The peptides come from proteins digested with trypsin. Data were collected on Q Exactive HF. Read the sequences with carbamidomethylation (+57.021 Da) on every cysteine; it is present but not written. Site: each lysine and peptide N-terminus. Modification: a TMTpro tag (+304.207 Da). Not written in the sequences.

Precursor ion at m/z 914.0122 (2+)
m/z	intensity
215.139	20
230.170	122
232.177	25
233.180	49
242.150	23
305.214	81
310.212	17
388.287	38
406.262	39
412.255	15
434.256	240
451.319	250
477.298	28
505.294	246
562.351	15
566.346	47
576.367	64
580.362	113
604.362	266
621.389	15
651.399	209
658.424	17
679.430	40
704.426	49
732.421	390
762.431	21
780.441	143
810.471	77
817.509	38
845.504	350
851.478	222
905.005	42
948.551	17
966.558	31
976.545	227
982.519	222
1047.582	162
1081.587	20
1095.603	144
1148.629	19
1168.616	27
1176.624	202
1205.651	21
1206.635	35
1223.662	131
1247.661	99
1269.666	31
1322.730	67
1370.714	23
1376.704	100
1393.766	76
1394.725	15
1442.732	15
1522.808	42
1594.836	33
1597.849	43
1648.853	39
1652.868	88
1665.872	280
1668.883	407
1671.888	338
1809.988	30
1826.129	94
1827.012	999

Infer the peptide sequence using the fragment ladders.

Precursor: m/z 914.0122; charge: 2+; neutral mass: 1826.010 Da.

The y ions, taken from the C-terminus, build up from water plus a proton (19.018):
y1 451.319: +432.301 = K(+304.21)
y2 580.362: +129.043 = E
y3 651.399: +71.037 = A
y4 780.441: +129.042 = E
y5 851.478: +71.037 = A
y6 982.519: +131.041 = M
y7 1095.603: +113.084 = L/I
y8 1223.662: +128.059 = Q
y9 1322.730: +99.068 = V
y10 1393.766: +71.036 = A
What remains between the final y ion and the whole peptide (MH+)? 433.25 = E with the terminal +304.21

Series: b; read from: N-terminus; start: a proton (1.007):
b1 434.256: +433.249 = E with the terminal +304.21
b2 505.294: +71.038 = A
b3 604.362: +99.068 = V
b4 732.421: +128.059 = Q
b5 845.504: +113.083 = L/I
b6 976.545: +131.041 = M
b7 1047.582: +71.037 = A
b8 1176.624: +129.042 = E
b9 1247.661: +71.037 = A
b10 1376.704: +129.043 = E
Taking water and the last b ion from MH+ leaves 432.30 = K(+304.21)

The peptide that matches is EAVQLMAEAEK, with a calculated mass of 1826.010 Da. Note that the steps do not separate L from I.

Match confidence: confident, 99%
Annotation: 451.319 (y1), 580.362 (y2), 651.399 (y3), 780.441 (y4), 851.478 (y5), 982.519 (y6), 1095.603 (y7), 1223.662 (y8), 1322.730 (y9), 1393.766 (y10), 434.256 (b1), 505.294 (b2), 604.362 (b3), 732.421 (b4), 845.504 (b5), 976.545 (b6), 1047.582 (b7), 1176.624 (b8), 1247.661 (b9), 1376.704 (b10), 562.351 (y2-H2O), 762.431 (y4-H2O), 1205.651 (y8-H2O), 1206.635 (y8-NH3), 406.262 (a1), 477.298 (a2), 576.367 (a3), 704.426 (a4), 817.509 (a5), 948.551 (a6), 1148.629 (a8), 905.005 (prec-H2O^2+), 1827.012 (prec), 242.150 (QL internal), 412.255 (AVQL internal), 305.214 (cleaved tag)